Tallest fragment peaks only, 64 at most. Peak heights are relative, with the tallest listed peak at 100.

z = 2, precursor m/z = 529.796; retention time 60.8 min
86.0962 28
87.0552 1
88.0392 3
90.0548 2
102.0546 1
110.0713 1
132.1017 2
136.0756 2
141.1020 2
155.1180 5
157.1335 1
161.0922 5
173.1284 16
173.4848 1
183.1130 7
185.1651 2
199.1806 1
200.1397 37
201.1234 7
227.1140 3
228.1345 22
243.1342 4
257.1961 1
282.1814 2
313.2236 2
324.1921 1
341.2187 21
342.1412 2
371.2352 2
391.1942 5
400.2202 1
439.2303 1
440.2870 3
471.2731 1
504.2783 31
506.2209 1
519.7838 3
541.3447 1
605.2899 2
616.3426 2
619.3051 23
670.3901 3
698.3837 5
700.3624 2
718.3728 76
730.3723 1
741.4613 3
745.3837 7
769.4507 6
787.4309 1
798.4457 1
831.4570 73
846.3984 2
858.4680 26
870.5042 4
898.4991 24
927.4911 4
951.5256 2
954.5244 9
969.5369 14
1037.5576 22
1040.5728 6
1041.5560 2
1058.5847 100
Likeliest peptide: NLIVDSREL, almost certain
Modified residues: none
Molecular formula: C45H79N13O16
Intensity explained: 67%
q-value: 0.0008
Source protein: TRAF-interacting protein with FHA domain-containing protein A (TIFA, Q96CG3)
Position in protein: 95-103
Taxon: Homo sapiens
Neutral mass: 1057.577 Da
Stretches of unproven order: N1-L2, S6-R7
Matched peaks:
86.0962 28 immonium L/I
87.0552 1 a1
88.0392 3 immonium D
90.0548 2 none
102.0546 1 immonium E
110.0713 1 none
132.1017 2 y1
136.0756 2 none
141.1020 2 none
155.1180 5 none
157.1335 1 none
161.0922 5 none
173.1284 16 none
173.4848 1 none
183.1130 7 none
185.1651 2 none
199.1806 1 none
200.1397 37 a2
201.1234 7 none
227.1140 3 none
228.1345 22 b2
243.1342 4 y2-H2O
257.1961 1 none
282.1814 2 none
313.2236 2 a3
324.1921 1 b3-NH3
341.2187 21 b3
342.1412 2 none
371.2352 2 none
391.1942 5 none
400.2202 1 y3-NH3
439.2303 1 none
440.2870 3 b4
471.2731 1 none
504.2783 31 y4
506.2209 1 none
519.7838 3 none
541.3447 1 none
605.2899 2 none
616.3426 2 none
619.3051 23 y5
670.3901 3 none
698.3837 5 none
700.3624 2 y6-H2O
718.3728 76 y6
730.3723 1 none
741.4613 3 none
745.3837 7 none
769.4507 6 none
787.4309 1 none
798.4457 1 b7
831.4570 73 y7
846.3984 2 none
858.4680 26 none
870.5042 4 none
898.4991 24 none
927.4911 4 b8
951.5256 2 none
954.5244 9 none
969.5369 14 none
1037.5576 22 none
1040.5728 6 none
1041.5560 2 none
1058.5847 100 parent

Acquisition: Taxon: Homo sapiens. Sample preparation did not include digestion with a protease. The instrument was Orbitrap Fusion.